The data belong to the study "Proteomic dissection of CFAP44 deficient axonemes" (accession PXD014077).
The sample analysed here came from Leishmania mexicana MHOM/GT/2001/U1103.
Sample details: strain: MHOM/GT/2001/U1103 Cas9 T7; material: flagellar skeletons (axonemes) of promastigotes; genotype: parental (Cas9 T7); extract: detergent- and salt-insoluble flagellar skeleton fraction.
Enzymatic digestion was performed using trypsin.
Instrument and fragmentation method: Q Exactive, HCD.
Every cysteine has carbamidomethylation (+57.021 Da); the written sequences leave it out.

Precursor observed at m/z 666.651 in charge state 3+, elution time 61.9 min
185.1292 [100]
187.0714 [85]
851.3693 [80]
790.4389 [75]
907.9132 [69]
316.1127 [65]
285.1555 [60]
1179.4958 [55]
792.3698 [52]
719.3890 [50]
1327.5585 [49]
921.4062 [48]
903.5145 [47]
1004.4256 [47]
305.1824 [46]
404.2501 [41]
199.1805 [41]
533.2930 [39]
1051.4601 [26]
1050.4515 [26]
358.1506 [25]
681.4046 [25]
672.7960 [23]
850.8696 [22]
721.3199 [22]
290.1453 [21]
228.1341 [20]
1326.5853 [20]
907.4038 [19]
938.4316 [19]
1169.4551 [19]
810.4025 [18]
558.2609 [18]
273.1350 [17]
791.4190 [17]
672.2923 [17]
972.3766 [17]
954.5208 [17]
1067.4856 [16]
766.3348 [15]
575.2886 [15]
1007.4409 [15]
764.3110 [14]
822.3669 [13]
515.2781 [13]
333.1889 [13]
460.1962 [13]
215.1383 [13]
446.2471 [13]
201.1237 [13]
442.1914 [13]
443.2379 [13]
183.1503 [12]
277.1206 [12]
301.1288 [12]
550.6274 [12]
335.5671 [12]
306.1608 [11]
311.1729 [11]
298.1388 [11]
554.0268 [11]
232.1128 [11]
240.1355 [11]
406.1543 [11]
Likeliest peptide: ALLGNWFEEEAYERDR
Posterior probability: 0.99
Monoisotopic mass: 1996.9279 Da
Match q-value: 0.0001
Neutral mass: 1996.931 Da
Residues whose order the peaks leave open: A1-L2, N5-W6, F7-E8, E10-Y12, D15-R16
Ion assignments: 185.1292 = b2; 285.1555 = int. LGN; 290.1453 = y2; 358.1506 = int. GNW; 446.2471 = y3; 558.2609 = y4-17; 575.2886 = y4; 672.2923 = y10^2+; 672.7960 = y10^2+ 13C; 721.3199 = y5-17; 792.3698 = y6-17; 822.3669 = y12^2+; 850.8696 = y13^2+; 907.4038 = y14^2+; 921.4062 = y7-17; 938.4316 = y7; 1050.4515 = y8-17; 1051.4601 = y8-17 13C; 1067.4856 = y8; 1179.4958 = y9-17